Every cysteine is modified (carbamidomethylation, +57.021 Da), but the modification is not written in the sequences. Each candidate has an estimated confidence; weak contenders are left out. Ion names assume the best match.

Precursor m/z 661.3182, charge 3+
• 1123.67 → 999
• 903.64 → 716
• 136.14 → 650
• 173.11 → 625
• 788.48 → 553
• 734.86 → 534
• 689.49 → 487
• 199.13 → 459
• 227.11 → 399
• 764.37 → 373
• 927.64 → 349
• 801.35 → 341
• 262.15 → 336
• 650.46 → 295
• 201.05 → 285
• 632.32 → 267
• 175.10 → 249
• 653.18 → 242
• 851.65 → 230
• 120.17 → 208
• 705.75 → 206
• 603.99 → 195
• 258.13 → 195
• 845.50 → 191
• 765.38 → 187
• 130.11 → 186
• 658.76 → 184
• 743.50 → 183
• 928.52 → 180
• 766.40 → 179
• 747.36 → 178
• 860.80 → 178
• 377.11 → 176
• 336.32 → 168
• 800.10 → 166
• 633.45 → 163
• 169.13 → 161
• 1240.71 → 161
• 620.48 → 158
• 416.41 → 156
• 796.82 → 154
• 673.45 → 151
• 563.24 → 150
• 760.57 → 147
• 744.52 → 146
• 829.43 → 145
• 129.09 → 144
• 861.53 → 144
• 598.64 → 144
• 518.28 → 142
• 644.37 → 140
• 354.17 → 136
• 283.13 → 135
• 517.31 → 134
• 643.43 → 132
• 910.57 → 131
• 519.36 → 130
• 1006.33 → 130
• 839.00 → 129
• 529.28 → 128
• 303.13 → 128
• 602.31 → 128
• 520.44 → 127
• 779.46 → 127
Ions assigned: 175.10 is y1; 262.15 is y2; 377.11 is y3; 563.24 is y4; 650.46 is y5; 764.37 is y6; 620.48 is y10(2+); 796.82 is y14(2+); 227.11 is b2; 743.50 is b7; 860.80 is b15(2+); 632.32 is y5-H2O; 747.36 is y6-NH3; 199.13 is a2; 644.37 is a6; 927.64 is b9 or y7; 136.14 is imm. Y; 765.38 is y6 isotope
Best candidate: LIYPANAPSQYNSWDSR (high, 99%)
Chemical formula: C89H128N24O28
Theoretical neutral mass: 1980.9330 Da
Explained intensity: 32%
Backbone bonds with an ion: 9 of 16
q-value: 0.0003
Protein match: Serine/threonine-protein phosphatase (TGME49_290170, S8GHS2)
Protein positions: 890-906
Measured neutral mass: 1980.933 Da
Order not fixed by the main ion series: P4-A7, P8-Y11

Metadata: Taxonomy: Toxoplasma gondii. Cleavage enzyme: trypsin. Data were collected on Orbitrap Eclipse. Fragments were measured at unit resolution, so match them within 0.5 m/z.